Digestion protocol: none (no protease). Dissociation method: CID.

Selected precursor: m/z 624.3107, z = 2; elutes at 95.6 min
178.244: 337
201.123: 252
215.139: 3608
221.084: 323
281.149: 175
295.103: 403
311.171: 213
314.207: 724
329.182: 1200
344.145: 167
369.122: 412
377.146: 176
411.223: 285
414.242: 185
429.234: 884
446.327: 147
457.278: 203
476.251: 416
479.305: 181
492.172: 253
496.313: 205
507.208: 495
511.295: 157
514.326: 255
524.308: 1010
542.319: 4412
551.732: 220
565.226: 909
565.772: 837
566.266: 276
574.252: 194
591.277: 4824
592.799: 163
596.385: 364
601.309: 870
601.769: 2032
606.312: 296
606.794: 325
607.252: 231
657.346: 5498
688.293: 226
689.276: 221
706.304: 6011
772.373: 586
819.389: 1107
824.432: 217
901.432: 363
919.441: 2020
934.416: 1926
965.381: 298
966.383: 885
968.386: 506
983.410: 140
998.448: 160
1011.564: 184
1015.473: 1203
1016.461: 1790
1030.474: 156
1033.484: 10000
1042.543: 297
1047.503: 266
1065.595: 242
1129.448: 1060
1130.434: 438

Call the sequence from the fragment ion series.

The 2+ precursor ion, m/z 624.3107, has neutral mass 1246.607 Da.

y ions in order from the C-terminus, measured from water plus a proton (19.018):
y2 215.139: +196.121 = maybe P + V; order not shown
y3 329.182: +114.043 = N
y4 476.251: +147.069 = F
y5 591.277: +115.026 = D
y6 706.304: +115.027 = D
y7 819.389: +113.085 = L/I
y8 934.416: +115.027 = D
y9 1047.503: +113.087 = L/I
Delta mass, final y ion to intact peptide (MH+): 200.11 = maybe L/I + S, or T + V; order not shown

b ladder as read from the N-terminus, with a proton (1.007) as the base:
b2 201.123: +200.116 = maybe L/I + S, or T + V; order not shown
b3 314.207: +113.084 = L/I
b4 429.234: +115.027 = D
b5 542.319: +113.085 = L/I
b6 657.346: +115.027 = D
b7 772.373: +115.027 = D
b8 919.441: +147.068 = F
b9 1033.484: +114.043 = N
Final b -> MH+ less water: 196.12 = maybe P + V; order not shown

That gives (200.116 Da)LDLDDFN(196.121 Da); these steps do not settle the rest. L stands for leucine or isoleucine, which have the same mass.

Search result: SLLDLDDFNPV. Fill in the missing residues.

200.116 Da is SL, whose residues add up to 200.116.
196.121 Da is PV, whose residues add up to 196.121.
Total: 1246.608 Da calculated, 1246.607 Da from the precursor.

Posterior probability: 0.99
What each peak is: y2 +PV (215.139); y3 +N (329.182); y4 +F (476.251); y5 +D (591.277); y6 +D (706.304); y7 +L (819.389); y8 +D (934.416); y9 +L (1047.503); b2 +SL (201.123); b3 +L (314.207); b4 +D (429.234); b5 +L (542.319); b6 +D (657.346); b7 +D (772.373); b8 +F (919.441); b9 +N (1033.484); y3-H2O (311.171); y5-NH3 (574.252); y6-H2O (688.293); y6-NH3 (689.276); y9-NH3 (1030.474); b4-H2O (411.223); b5-H2O (524.308); b8-H2O (901.432); b9-H2O (1015.473); b9-NH3 (1016.461); a5 (514.326); internal DLD (344.145); internal DFN (377.146); internal DDFN (492.172)